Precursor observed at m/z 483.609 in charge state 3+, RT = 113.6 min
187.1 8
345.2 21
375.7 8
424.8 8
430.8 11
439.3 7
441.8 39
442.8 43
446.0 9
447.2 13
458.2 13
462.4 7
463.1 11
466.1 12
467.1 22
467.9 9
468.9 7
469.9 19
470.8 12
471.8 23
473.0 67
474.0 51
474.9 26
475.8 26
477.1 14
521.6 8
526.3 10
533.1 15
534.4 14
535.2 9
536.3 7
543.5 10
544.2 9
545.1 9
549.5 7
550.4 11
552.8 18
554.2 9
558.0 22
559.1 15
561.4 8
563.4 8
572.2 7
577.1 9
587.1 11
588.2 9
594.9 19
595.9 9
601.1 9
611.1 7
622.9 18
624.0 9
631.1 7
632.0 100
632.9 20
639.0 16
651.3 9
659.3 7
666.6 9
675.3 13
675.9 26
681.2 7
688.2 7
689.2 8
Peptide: VSFAKVEETIAVR
Posterior probability: 99%
Other contenders: none close
Modifications: none
Elemental formula: C65H109N17O20
Share of listed intensity explained: 18%
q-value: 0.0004
Protein match: Platelet-derived growth factor receptor alpha (Pdgfra, P26618)
Residues: 488-500
Species: Mus musculus
Residues whose order the peaks leave open: S2-K5, V6-E7, E8-T9, A11-R13
Peak labels:
345.2 y3
458.2 y4
533.1 b5
552.8 b10²⁺
632.0 y11²⁺ or b6
675.3 y12²⁺
688.2 y6

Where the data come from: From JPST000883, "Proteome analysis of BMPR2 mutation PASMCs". In terms of species, the sample is from Mus musculus. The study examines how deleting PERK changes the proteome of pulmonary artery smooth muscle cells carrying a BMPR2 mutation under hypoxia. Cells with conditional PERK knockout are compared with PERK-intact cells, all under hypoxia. Conditions of this sample: material: pulmonary artery smooth muscle cells; genotype: BMPR2 mutant, PERK conditional knockout; treatment: hypoxia. Proteins were digested with trypsin. Acquired on Orbitrap Fusion ETD. Low-resolution MS/MS; allow 0.5 m/z on fragment masses.